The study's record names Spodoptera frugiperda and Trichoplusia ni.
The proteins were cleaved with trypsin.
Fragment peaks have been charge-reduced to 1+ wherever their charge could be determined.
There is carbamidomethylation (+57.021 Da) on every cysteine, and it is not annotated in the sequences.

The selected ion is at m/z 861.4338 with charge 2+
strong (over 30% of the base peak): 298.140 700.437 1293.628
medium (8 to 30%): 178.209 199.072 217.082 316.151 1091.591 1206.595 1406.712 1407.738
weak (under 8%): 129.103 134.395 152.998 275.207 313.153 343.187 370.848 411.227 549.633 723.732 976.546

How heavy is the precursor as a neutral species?
It is 1720.853 Da, since (m/z − 1.00728) × 2 gives that value.

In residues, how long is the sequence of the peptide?
It has 15 residues.

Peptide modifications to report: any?
No, there is none to report.

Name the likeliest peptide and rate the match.
ESVISDDFEPNTIKK (confidence 0.99)

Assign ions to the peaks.
1293.63 [y11], 700.44 [y6], 298.14 [b3-H2O], 316.15 [b3], 1206.60 [y10], 217.08 [b2], 199.07 [b2-H2O], 1091.59 [y9], 1406.71 [y12], 976.55 [y8], 411.23 [b4-H2O], 129.10 [y1-H2O], 275.21 [y2], 313.15 [PNT internal]

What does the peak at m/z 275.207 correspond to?
That's y2 at m/z 275.207, in other words the last 2 residues (KK), charge 1+.

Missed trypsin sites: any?
The chain stayed uncut after K14, which makes 1.

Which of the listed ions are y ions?
y2, y6, y8, y9, y10, y11 and y12.